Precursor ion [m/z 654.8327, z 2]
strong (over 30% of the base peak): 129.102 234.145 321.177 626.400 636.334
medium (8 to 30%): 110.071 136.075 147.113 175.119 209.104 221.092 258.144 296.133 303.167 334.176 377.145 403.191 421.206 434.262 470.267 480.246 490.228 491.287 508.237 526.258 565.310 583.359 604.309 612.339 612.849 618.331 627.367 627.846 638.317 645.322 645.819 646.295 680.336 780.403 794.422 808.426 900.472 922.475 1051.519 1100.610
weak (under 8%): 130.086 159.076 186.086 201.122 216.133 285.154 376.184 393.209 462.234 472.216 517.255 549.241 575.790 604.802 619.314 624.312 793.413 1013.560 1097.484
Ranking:
- TGVENKDNIYR, confident
Precursor error: +3.0 ppm
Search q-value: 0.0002
Species: Akkermansia muciniphila
Measured neutral mass: 1307.651 Da
Residues the ladder does not order: N8-Y10
Identified fragments:
136.08: Y immonium
159.08: b2
175.12: y1
258.14: b3
517.26: y8-H2O++
526.26: y8++
565.31: y4
575.79: y9++
604.31: y10++
645.82: parent-H2O++
680.34: y5
808.43: y6
922.48: y7
1051.52: y8

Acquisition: Source organism: Akkermansia muciniphila ATCC BAA-835. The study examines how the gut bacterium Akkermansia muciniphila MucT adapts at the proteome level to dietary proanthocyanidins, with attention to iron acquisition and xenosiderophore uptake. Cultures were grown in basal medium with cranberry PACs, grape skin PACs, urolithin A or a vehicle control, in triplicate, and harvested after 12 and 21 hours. Conditions of this sample: strain: MucT (ATCC BAA-835); material: cells; medium: basal medium; treatment: vehicle control; time: 12 h. The digest was prepared with trypsin. Setup: Orbitrap Exploris 480, HCD.